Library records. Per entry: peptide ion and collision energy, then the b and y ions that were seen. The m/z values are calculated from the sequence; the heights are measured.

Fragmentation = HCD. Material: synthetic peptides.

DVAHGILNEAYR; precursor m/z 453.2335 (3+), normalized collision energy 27
175.119(21) [y1]
215.103(14) [b2]
286.140(1) [b3]
297.156(2) [b6(2+)]
326.656(5) [y5(2+)]
338.182(78) [y2]
353.698(6) [b7(2+)]
383.198(5) [y6(2+)]
409.219(94) [y3]
410.719(1) [b8(2+)]
423.199(10) [b4]
475.241(4) [b9(2+)]
480.220(37) [b5]
536.780(6) [y9(2+)]
538.262(70) [y4]
572.299(16) [y10(2+)]
593.304(100) [b6]
652.305(77) [y5]
706.388(38) [b7]
765.389(9) [y6]
820.431(23) [b8]
878.473(1) [y7]
935.495(9) [y8]
949.474(5) [b9]

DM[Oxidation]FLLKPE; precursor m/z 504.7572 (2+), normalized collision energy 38
148.060(12) [y1]
245.113(100) [y2]
263.070(40) [b2]
373.208(24) [y3]
410.138(13) [b3]
431.231(4) [b7(2+)]
486.292(9) [y4]
523.222(2) [b4]
599.376(6) [y5]
746.445(5) [y6]
893.480(1) [y7]

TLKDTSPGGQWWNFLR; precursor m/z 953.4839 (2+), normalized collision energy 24
175.119(9) [y1]
215.139(2) [b2]
288.203(3) [y2]
343.234(10) [b3]
435.271(4) [y3]
458.261(28) [b4]
549.314(14) [y4]
559.309(22) [b5]
646.341(55) [b6]
735.394(11) [y5]
782.371(4) [y13(2+)]
846.418(91) [y14(2+)]
921.473(29) [y6]
985.495(5) [b10]
1049.532(5) [y7]
1106.553(5) [y8]
1163.574(5) [y9]
1171.574(3) [b11]
1260.627(100) [y10]
1347.659(24) [y11]
1357.654(9) [b12]
1448.707(16) [y12]
1563.734(18) [y13]

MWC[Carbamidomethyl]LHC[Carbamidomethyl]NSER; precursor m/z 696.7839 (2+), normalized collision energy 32
175.119(23) [y1]
318.127(43) [b2]
391.194(6) [y3]
401.667(25) [y6(2+)]
458.209(5) [y7(2+)]
478.158(42) [b3]
505.237(15) [y4]
538.224(45) [y8(2+)]
591.242(4) [b4]
631.264(38) [y9(2+)]
665.267(62) [y5]
728.301(6) [b5]
802.326(100) [y6]
888.331(3) [b6]
915.410(56) [y7]
1002.374(2) [b7]
1075.441(86) [y8]
1261.520(7) [y9]

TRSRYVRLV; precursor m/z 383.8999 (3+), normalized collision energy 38
118.086(37) [y1]
129.582(3) [b2(2+)]
231.170(18) [y2]
251.148(85) [b4(2+)]
258.156(38) [b2]
332.680(40) [b5(2+)]
345.188(18) [b3]
382.214(40) [b6(2+)]
387.271(100) [y3]
403.256(9) [y6(2+)]
446.772(84) [y7(2+)]
460.265(15) [b7(2+)]
486.340(87) [y4]
501.289(6) [b4]
516.807(29) [b8(2+)]
649.403(79) [y5]
664.353(5) [b5]
763.421(29) [b6]